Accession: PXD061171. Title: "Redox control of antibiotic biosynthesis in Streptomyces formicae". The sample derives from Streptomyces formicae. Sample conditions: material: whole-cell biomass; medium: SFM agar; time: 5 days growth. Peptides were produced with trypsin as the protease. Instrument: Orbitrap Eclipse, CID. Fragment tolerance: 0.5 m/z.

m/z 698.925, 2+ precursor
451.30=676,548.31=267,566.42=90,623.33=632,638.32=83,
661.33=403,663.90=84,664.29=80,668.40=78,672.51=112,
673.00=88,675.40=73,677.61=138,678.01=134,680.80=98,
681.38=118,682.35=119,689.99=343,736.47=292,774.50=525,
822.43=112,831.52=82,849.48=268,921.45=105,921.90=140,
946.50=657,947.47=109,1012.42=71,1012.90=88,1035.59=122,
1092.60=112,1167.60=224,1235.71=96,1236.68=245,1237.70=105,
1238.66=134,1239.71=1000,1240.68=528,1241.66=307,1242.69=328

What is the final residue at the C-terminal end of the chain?
The residue is lysine (K).

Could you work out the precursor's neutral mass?
1395.835 Da, calculated as (m/z − 1.00728) × 2.

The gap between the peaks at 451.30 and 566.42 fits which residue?
The step is 115.12; aspartate (D) has residue mass 115.03 and matches it.

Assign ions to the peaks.
451.30 [y1], 548.31 [b2], 566.42 [y2], 623.33 [y3], 661.33 [b3], 689.99 [precursor-H2O(2+)], 736.47 [y4], 774.50 [b4], 831.52 [b5], 849.48 [y5], 946.50 [b6], 947.47 [b6 isotope], 1035.59 [y6]

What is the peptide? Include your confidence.
(+304.21)-GWLIGDK(+304.21)
P(correct): 99%

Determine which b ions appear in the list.
b2, b3, b4, b5 and b6.